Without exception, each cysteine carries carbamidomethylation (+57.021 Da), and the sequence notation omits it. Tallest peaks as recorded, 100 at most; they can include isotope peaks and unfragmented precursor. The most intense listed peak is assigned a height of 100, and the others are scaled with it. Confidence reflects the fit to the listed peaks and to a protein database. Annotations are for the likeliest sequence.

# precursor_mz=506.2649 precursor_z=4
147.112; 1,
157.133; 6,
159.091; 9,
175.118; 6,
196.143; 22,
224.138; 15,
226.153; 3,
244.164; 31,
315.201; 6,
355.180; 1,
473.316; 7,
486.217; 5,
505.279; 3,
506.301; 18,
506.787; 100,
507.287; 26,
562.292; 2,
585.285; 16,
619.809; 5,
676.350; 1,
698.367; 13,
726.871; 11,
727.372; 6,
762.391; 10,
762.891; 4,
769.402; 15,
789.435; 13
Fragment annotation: 175.12 is y1 | 473.32 is y4 | 562.29 is y9^2+ | 619.81 is y10^2+ | 676.35 is y11^2+ | 726.87 is y12^2+ | 762.39 is y13^2+ | 224.14 is b3-H2O | 157.13 is a2 | 159.09 is imm(W) | 727.37 is y12^2+ 13C | 762.89 is y13^2+ 13C
Candidate sequences:
  ALGAWATIDYSREDVAKR [0.90]
PTMs: none | Monoisotopic mass: 2021.0330 Da | Share of listed intensity explained: 23% | Protein match: NADPH:quinone reductase (qor-I, Q88RQ7) | Location: 183-200 | Stretches of unproven order: A1-W5, Y10-D14, V15-K17

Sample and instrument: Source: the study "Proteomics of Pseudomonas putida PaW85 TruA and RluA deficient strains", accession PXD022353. The biological source of the sample is Pseudomonas putida KT2440. Proteins were digested with trypsin. Instrument = LTQ Orbitrap XL.